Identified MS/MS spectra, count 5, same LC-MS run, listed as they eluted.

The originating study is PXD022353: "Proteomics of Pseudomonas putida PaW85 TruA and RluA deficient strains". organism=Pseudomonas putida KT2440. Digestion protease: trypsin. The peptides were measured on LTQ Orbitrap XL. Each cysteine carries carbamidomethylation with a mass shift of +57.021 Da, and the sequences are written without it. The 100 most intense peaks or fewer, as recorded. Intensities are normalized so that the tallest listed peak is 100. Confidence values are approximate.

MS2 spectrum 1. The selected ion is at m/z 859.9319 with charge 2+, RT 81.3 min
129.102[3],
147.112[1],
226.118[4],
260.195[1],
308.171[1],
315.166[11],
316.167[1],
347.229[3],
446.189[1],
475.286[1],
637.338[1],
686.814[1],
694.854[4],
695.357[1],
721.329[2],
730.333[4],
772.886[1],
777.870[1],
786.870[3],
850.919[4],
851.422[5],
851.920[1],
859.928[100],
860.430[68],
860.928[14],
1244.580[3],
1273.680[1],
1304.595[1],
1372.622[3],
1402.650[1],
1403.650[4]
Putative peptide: SKDDAEEREAIQSLK, probability 0.90
Modified residues: none | Chemical formula: C70H119N21O29 | Precursor mass error: +0.6 ppm | Source protein: 30S ribosomal protein S1 (rpsA, Q88M03)
What each peak is: 147.112 is y1+ +K; 260.195 is y2+ +L; 347.229 is y3+ +S; 475.286 is y4+ +Q; 1273.680 is y11+; 637.338 is y11++; 694.854 is y12++ +D; 446.189 is b4+; 1244.580 is b11+; 1372.622 is b12+ +Q; 686.814 is b12++; 730.333 is b13++ +S; 786.870 is b14++ +L; 129.102 is y1-H2O+; 721.329 is b13-H2O++; 777.870 is b14-H2O++; 850.919 is precursor-H2O++; 851.422 is precursor-NH3++; 859.928 is precursor++; 695.357 is y12++ 13C; 851.920 is precursor-NH3++ 13C; 860.430 is precursor++ 13C; 860.928 is precursor++ 13C2

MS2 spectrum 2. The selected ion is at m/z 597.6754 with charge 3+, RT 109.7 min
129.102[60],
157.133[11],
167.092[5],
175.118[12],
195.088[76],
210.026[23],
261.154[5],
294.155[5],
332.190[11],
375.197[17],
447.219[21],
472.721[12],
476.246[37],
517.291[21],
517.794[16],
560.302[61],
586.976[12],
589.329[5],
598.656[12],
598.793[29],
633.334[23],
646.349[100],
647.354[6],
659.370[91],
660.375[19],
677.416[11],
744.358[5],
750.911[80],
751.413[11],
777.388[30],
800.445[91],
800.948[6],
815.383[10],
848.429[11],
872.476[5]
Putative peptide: AIKHGAVLENVVLDANK, probability 0.95
Modified residues: none | Chemical formula: C79H135N23O24 | Precursor mass error: -0.4 ppm | Source protein: Phosphoenolpyruvate carboxykinase (ATP) (pckA, A5VX32)
What each peak is: 261.154 is y2+ +NK; 332.190 is y3+ +A; 447.219 is y4+ +D; 560.302 is y5+ +L; 659.370 is y6+ +V; 872.476 is y8+ +NV; 517.291 is b10++; 129.102 is y1-H2O+; 157.133 is a2+; 517.794 is b10++ 13C; 660.375 is y6+ 13C

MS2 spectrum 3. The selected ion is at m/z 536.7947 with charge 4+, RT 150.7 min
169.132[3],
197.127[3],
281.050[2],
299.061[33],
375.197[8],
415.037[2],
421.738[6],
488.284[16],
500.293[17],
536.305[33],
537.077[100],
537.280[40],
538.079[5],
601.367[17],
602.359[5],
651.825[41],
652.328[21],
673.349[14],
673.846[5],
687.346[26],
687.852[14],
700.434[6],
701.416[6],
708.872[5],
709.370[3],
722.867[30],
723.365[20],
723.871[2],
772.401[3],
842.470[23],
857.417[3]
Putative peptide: RADGSIIRFDGNAAVLLNNK, probability 0.90
Modified residues: none | Chemical formula: C92H154N30O29 | Precursor mass error: -0.0 ppm | Source protein: Large ribosomal subunit protein uL14 (rplN, Q88QM5)
What each peak is: 375.197 is y3+ +NNK; 488.284 is y4+ +L; 601.367 is y5+ +L; 700.434 is y6+ +V; 651.825 is b12++; 687.346 is b13++ +A; 722.867 is b14++ +A; 772.401 is b15++ +V; 652.328 is b12++ 13C; 687.852 is b13++ 13C; 723.365 is b14++ 13C; 723.871 is b14++ 13C2

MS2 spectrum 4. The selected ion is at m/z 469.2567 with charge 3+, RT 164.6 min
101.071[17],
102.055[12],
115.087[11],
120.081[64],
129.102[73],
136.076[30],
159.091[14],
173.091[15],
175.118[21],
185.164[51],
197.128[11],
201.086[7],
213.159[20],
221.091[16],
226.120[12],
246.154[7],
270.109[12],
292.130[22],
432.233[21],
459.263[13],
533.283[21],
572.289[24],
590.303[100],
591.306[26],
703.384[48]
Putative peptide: VLGYAAQIGTWAR, probability 0.99
Modified residues: none | Chemical formula: C65H100N18O17 | Precursor mass error: -2.2 ppm | Source protein: NAD-capped RNA hydrolase NudC (nudC, Q88FQ8)
What each peak is: 175.118 is y1+ +R; 246.154 is y2+ +A; 432.233 is y3+ +W; 533.283 is y4+ +T; 590.303 is y5+ +G; 213.159 is b2+ +VL; 703.384 is b7+; 572.289 is y5-H2O+; 185.164 is a2+; 221.091 is internal GY; 292.130 is internal GYA; 101.071 is Q immonium; 136.076 is Y immonium; 159.091 is W immonium; 591.306 is y5+ 13C

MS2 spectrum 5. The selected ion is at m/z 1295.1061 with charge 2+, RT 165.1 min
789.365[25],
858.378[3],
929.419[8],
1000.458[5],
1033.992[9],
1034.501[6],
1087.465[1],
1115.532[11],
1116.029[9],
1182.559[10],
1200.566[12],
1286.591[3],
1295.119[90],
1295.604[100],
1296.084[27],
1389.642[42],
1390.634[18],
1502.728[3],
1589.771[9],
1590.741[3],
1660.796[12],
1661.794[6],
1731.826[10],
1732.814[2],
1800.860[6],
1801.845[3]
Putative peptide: IMDYPTHAASLPVCMIPNCAATR, probability 0.90
Modified residues: only the fixed ones | Chemical formula: C110H177N31O33S4 | Precursor mass error: -1.2 ppm | Source protein: Fumarate hydratase class I (PP_0897, Q88PF3)
What each peak is: 789.365 is y7+; 1389.642 is y12+; 1502.728 is y13+ +L; 1589.771 is y14+ +S; 1660.796 is y15+ +A; 1731.826 is y16+ +A; 1033.992 is y19++ +PTH; 1115.532 is y20++ +Y; 858.378 is b7+; 929.419 is b8+ +A; 1000.458 is b9+ +A; 1200.566 is b11+ +SL; 1800.860 is b16+; 1182.559 is b11-H2O+; 1286.591 is precursor-NH3++; 1034.501 is y19++ 13C; 1116.029 is y20++ 13C; 1390.634 is y12+ 13C; 1661.794 is y15+ 13C; 1732.814 is y16+ 13C